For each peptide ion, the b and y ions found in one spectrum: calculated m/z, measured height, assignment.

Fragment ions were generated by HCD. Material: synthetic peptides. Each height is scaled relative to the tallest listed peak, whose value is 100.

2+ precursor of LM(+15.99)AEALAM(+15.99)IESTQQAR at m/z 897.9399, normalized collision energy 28
(1150.552 100) [y(10)],(819.396 67) [y(7)],(1079.515 57) [y(9)],(932.480 52) [y(8)],(1263.636 47) [y(11)],
(261.127 42) [b(2)],(690.353 41) [y(6)],(1334.673 36) [y(12)],(532.244 33) [b(5)],(1534.753 31) [y(14)],
(332.164 28) [b(3)],(461.206 21) [b(4)],(645.328 20) [b(6)],(716.365 18) [b(7)],(502.273 14) [y(4)],
(1463.716 14) [y(13)],(863.400 13) [b(8)],(374.215 11) [y(3)],(175.119 10) [y(1)],(246.156 9) [y(2)],
(976.484 8) [b(9)],(1105.527 5) [b(10)],(767.880 4) [y(14)++]

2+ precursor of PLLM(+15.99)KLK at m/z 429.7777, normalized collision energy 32
(648.411 100) [y(5)],(211.144 84) [b(2)],(147.113 68) [y(1)],(761.495 58) [y(6)],(388.292 28) [y(3)],
(535.327 28) [y(4)],(260.197 23) [y(2)],(324.228 16) [b(3)],(599.359 14) [b(5)],(471.264 10) [b(4)],
(712.443 6) [b(6)],(381.251 5) [y(6)++],(356.725 2) [b(6)++]

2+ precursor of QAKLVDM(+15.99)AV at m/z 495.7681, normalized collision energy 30
(118.086 100) [y(1)],(396.220 93) [y(7)++],(189.123 78) [y(2)],(401.710 51) [b(7)++],(873.450 41) [b(8)],
(791.433 23) [y(7)],(802.413 22) [b(7)],(437.229 19) [b(8)++],(655.377 19) [b(6)],(336.159 18) [y(3)],
(540.350 15) [b(5)],(200.103 14) [b(2)],(441.282 9) [b(4)],(862.470 9) [y(8)]

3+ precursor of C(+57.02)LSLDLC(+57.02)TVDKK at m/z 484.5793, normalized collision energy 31
(589.808 100) [y(10)++],(275.208 76) [y(2)],(589.265 66) [b(5)],(590.351 65) [y(5)],(750.381 57) [y(6)],
(274.122 47) [b(2)],(978.492 46) [y(8)],(489.750 35) [y(8)++],(147.113 32) [y(1)],(390.235 29) [y(3)],
(361.154 27) [b(3)],(489.303 27) [y(4)],(432.236 23) [y(7)++],(546.292 22) [y(9)++],(863.466 21) [y(7)],
(375.694 18) [y(6)++],(646.350 16) [y(11)++],(702.349 8) [b(6)],(295.679 6) [y(5)++],(474.238 6) [b(4)],
(138.108 3) [y(2)++],(653.312 2) [b(11)++],(1091.577 2) [y(9)],(1178.609 2) [y(10)],(245.155 1) [y(4)++],
(862.380 1) [b(7)]

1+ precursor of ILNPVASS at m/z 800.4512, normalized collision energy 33
(460.240 100) [y(5)],(341.218 76) [b(3)],(227.175 62) [b(2)],(438.271 26) [b(4)],(537.340 18) [b(5)],
(264.119 13) [y(3)],(608.377 13) [b(6)],(574.283 10) [y(6)]

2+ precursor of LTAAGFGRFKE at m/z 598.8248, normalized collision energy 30
(840.436 100) [y(7)],(982.510 91) [y(9)],(491.759 75) [y(9)++],(542.283 65) [y(10)++],(911.473 63) [y(8)],
(215.139 46) [b(2)],(636.346 36) [y(5)],(456.240 29) [y(8)++],(783.415 24) [y(6)],(1083.558 17) [y(10)],
(286.176 14) [b(3)],(420.722 12) [y(7)++],(148.060 11) [y(1)],(357.213 11) [b(4)],(525.298 10) [b(10)++],
(921.494 9) [b(9)],(276.155 5) [y(2)],(774.426 4) [b(8)],(392.211 3) [y(6)++],(414.235 3) [b(5)],
(1049.589 3) [b(10)],(423.224 2) [y(3)],(561.303 2) [b(6)],(579.325 2) [y(4)]

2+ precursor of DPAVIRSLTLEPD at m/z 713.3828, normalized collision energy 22
(231.098 100) [y(2)],(1195.668 63) [b(11)],(598.338 17) [b(11)++],(1066.625 14) [b(10)],(360.140 10) [y(3)],
(852.494 7) [b(8)],(284.124 5) [b(3)],(953.541 5) [b(9)],(1043.573 5) [y(9)],(383.193 4) [b(4)],
(134.045 3) [y(1)],(533.816 3) [b(10)++],(574.272 3) [y(5)],(646.864 2) [b(12)++],(652.378 2) [b(6)],
(930.489 2) [y(8)],(213.087 1) [b(2)],(473.224 1) [y(4)],(1142.642 1) [y(10)]

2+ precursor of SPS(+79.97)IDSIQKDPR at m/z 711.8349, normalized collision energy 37
(272.172 100) [y(2)],(175.119 15) [y(1)],(958.495 7) [y(8)],(185.092 5) [b(2)],(1071.579 5) [y(9)],
(843.468 4) [y(7)],(643.352 3) [y(5)]

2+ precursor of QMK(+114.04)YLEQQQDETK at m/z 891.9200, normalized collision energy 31
(1005.448 100) [y(8)],(1281.596 93) [y(10)],(1118.532 86) [y(9)],(620.289 44) [y(5)],(876.406 44) [y(7)],
(748.347 35) [y(6)],(502.244 33) [b(3)],(492.230 27) [y(4)],(248.160 25) [y(2)],(762.370 23) [y(11)++],
(377.203 15) [y(3)],(1523.734 15) [y(11)],(147.113 13) [y(1)],(827.891 8) [y(12)++],(260.106 7) [b(2)],
(907.434 6) [b(6)]

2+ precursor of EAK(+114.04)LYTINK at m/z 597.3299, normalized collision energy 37
(261.156 100) [y(2)],(638.351 53) [y(5)],(475.287 45) [y(4)],(751.435 37) [y(6)],(374.240 29) [y(3)],
(147.113 27) [y(1)],(443.225 26) [b(3)],(360.190 19) [b(5)++],(556.309 5) [b(4)],(993.573 4) [y(7)],
(201.087 3) [b(2)],(497.290 2) [y(7)++],(820.420 2) [b(6)],(719.372 1) [b(5)]

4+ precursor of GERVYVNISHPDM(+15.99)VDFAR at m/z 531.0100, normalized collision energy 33
(605.304 100) [b(5)],(393.224 63) [y(3)],(966.435 57) [y(8)],(508.251 55) [y(4)],(709.330 35) [y(12)++],
(704.373 31) [b(6)],(818.416 30) [b(7)],(595.767 27) [y(10)++],(442.241 26) [b(4)],(684.339 25) [b(12)++],
(607.320 21) [y(5)],(757.856 19) [b(13)++],(175.119 17) [y(1)],(552.251 17) [y(9)++],(652.309 17) [y(11)++],
(343.172 16) [b(3)],(483.721 15) [y(8)++],(246.156 12) [y(2)],(758.864 9) [y(13)++],(303.156 8) [b(5)++],
(754.355 6) [y(6)],(352.690 5) [b(6)++],(1155.591 5) [b(10)],(435.208 4) [y(11)+++],(506.245 4) [y(13)+++],
(869.382 4) [y(7)],(1018.532 4) [b(9)],(1190.526 4) [y(10)],(187.071 3) [b(2)],(645.656 3) [y(16)+++],
(1103.494 3) [y(9)],(409.711 2) [b(7)++],(807.391 2) [b(14)++],(864.904 2) [b(15)++],(931.500 2) [b(8)],
(466.253 1) [b(8)++]

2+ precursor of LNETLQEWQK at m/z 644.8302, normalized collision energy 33
(228.134 100) [b(2)],(461.251 59) [y(3)],(831.436 56) [y(6)],(932.484 55) [y(7)],(590.293 47) [y(4)],
(718.352 46) [y(5)],(1061.526 45) [y(8)],(147.113 26) [y(1)],(275.171 25) [y(2)],(357.177 24) [b(3)],
(1175.569 18) [y(9)],(458.225 11) [b(4)],(571.309 3) [b(5)],(416.222 2) [y(6)++],(828.410 2) [b(7)],
(699.367 1) [b(6)],(1142.548 1) [b(9)]

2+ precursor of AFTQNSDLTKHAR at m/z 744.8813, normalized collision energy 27
(635.829 100) [y(11)++],(1041.544 38) [y(9)],(383.215 30) [y(3)],(927.501 24) [y(8)],(725.442 23) [y(6)],
(219.113 19) [b(2)],(709.363 19) [y(12)++],(612.358 17) [y(5)],(585.305 16) [y(10)++],(840.469 14) [y(7)],
(1169.602 14) [y(10)],(175.119 12) [y(1)],(246.156 12) [y(2)],(1270.650 11) [y(11)],(320.160 10) [b(3)],
(511.310 10) [y(4)],(521.275 9) [y(9)++],(764.321 5) [b(7)],(1106.548 5) [b(10)],(562.262 4) [b(5)]